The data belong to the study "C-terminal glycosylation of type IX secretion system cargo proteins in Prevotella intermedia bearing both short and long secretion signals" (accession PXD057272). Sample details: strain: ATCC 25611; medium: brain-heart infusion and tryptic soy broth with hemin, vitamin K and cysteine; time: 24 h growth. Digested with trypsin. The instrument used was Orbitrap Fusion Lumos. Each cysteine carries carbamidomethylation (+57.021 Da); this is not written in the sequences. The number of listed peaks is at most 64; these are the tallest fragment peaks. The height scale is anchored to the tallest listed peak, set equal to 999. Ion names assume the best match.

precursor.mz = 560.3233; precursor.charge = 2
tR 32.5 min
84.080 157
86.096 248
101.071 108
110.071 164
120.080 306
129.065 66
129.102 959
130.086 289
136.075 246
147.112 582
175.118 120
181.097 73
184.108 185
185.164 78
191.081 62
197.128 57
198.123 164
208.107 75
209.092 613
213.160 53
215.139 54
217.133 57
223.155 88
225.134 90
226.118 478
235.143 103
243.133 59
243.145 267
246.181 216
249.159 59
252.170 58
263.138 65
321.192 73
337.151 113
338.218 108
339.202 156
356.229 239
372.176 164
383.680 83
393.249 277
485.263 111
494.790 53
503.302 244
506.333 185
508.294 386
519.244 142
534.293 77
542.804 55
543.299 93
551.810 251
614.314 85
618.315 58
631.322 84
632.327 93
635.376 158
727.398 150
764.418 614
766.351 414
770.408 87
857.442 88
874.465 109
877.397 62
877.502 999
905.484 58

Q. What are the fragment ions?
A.
* 147.112 = y1 +K
* 246.181 = y2 +V
* 393.249 = y3 +F
* 506.333 = y4 +I
* 635.376 = y5 +E
* 764.418 = y6 +E
* 877.502 = y7 +L
* 503.302 = y8²⁺ +K
* 243.145 = b2 +NK
* 356.229 = b3 +L
* 614.314 = b5 +EE
* 727.398 = b6 +I
* 874.465 = b7 +F
* 129.102 = y1-H2O
* 130.086 = y1-NH3
* 494.790 = y8-NH3²⁺
* 225.134 = b2-H2O
* 226.118 = b2-NH3
* 338.218 = b3-H2O
* 339.202 = b3-NH3
* 857.442 = b7-NH3
* 551.810 = prec-NH3²⁺
* 215.139 = internal LE-CO
* 243.133 = internal LE
* 372.176 = internal LEE
* 485.263 = internal LEEI
* 519.244 = internal EEIF
* 84.080 = immonium K-NH3
* 86.096 = immonium L/I
* 120.080 = immonium F

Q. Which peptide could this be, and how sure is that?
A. NKLEEIFVK
Match confidence: 0.99

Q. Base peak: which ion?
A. m/z 877.502 is due to y7, that is, the last 7 residues (LEEIFVK), charge 1+.

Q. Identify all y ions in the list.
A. y1, y2, y3, y4, y5, y6, y7 and y8.

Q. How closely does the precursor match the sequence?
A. By calculation the m/z is 560.3241, which means an error of -1.4 ppm.